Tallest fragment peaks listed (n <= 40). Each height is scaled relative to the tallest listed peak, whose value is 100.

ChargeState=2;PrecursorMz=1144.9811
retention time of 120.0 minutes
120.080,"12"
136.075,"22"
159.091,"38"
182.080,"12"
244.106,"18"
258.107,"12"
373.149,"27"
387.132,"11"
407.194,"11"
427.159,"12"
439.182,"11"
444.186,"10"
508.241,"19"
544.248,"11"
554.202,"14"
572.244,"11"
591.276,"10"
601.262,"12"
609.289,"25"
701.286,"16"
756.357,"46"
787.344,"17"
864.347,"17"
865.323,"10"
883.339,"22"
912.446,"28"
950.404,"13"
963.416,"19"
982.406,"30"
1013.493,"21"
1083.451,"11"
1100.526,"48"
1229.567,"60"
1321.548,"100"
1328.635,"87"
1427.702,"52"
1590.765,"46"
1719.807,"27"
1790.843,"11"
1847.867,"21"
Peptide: DGMTLTWYPPEDDGGSQVTGY
Match confidence: 60%
What each peak is:
  182.080 y1
  1321.548 y13
  387.132 b4-18
  601.262 b6-18
  787.344 b7-18
  950.404 b8-18
  439.182 int. PPED
  136.075 immonium Y
  159.091 immonium W

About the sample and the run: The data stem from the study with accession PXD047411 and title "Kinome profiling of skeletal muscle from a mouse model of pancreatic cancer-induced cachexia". Sample from Mus musculus. Conditions of this sample: strain: C57BL/6J; material: quadriceps muscle; extract: multiplexed kinase inhibitor bead enrichment. The sample was digested using trypsin. Which instrument and fragmentation? Q Exactive HF and HCD.